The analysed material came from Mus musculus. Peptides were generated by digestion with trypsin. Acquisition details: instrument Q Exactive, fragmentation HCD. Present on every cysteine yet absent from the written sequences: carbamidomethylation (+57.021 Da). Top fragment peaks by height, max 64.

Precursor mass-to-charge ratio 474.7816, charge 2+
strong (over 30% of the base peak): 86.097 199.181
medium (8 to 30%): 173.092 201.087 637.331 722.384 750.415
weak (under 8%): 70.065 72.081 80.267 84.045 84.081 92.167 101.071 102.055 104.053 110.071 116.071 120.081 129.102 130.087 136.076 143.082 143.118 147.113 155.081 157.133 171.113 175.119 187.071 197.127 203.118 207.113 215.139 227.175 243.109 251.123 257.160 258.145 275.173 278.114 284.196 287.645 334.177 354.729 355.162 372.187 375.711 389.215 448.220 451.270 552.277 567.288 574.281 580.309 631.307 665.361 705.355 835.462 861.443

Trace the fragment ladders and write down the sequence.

The precursor m/z of 474.7816 at charge 2+ translates to a neutral mass of 947.549 Da.

y series read C-terminus first; origin at water plus a proton (19.018):
y1 147.113: +128.095 = K
y2 275.173: +128.060 = Q
y3 389.215: +114.042 = N
y4 552.277: +163.062 = Y
y5 665.361: +113.084 = L/I
y6 722.384: +57.023 = G
y7 835.462: +113.078 = L/I
Whole peptide (MH+) minus the last y ion: 113.09 = L/I

The b-ion series, read from the N-terminus, with a start of 1.007 (one proton):
b2 227.175: +226.168 = possibly L/I + L/I
b3 284.196: +57.021 = G

Match: LIGLYNQK, calculated mass 947.544 Da. The steps do not tell L from I, so the letters chosen there are not shown by the ladders.

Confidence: near certain
Peak identities: imm(Q-NH3) = 84.05; imm(K-NH3) = 84.08; imm(L/I) = 86.10; imm(Q) = 101.07; y1-H2O = 129.10; y1-NH3 = 130.09; imm(Y) = 136.08; IG-CO internal = 143.12; y1 = 147.11; IG internal = 171.11; a2 = 199.18; b2 = 227.18; NQ internal = 243.11; y2-H2O = 257.16; y2-NH3 = 258.15; y2 = 275.17; YN internal = 278.11; b3 = 284.20; GLY internal = 334.18; y3-NH3 = 372.19; y3 = 389.22; GLYN internal = 448.22; y4 = 552.28; y5 = 665.36; y6-NH3 = 705.36; y6 = 722.38; y7 = 835.46
Likely interfering peptide: AELGEYIR, 2+, precursor 475.75. Ions: y1 = 175.12; b2 = 201.09; y3 = 451.27; y4 = 580.31; y5 = 637.33; y6 = 750.42